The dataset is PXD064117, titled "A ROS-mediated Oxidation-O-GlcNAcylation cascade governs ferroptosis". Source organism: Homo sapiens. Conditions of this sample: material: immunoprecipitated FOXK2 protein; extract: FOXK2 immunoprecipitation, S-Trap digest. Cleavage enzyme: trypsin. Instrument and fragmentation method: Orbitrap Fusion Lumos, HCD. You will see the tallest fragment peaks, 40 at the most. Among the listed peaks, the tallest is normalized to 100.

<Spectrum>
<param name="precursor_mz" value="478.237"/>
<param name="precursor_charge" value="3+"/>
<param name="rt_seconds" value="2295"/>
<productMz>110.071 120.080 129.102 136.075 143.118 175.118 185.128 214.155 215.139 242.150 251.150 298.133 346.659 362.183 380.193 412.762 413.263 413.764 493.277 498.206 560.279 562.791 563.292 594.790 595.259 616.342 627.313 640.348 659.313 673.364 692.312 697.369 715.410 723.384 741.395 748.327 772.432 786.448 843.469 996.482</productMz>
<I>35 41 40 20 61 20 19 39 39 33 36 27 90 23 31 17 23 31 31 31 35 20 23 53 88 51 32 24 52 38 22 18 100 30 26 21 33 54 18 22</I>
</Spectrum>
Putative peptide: HLEIFTPPGGGGHGG
ID confidence: high
Elemental formula: C64H93N19O19; Calculated mass: 1431.6895 Da; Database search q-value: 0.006; From protein: Forkhead box protein K2 (FOXK2, Q01167); Position in protein: 79-93; Peptide ends: one end was not made by the enzyme
Labelled peaks: 498.206 y7, 595.259 y8, 298.133 y8^2, 692.312 y9, 346.659 y9^2, 251.150 b2, 380.193 b3, 493.277 b4, 640.348 b5, 741.395 b6, 362.183 b3-18, 723.384 b6-18, 110.071 immonium H, 120.080 immonium F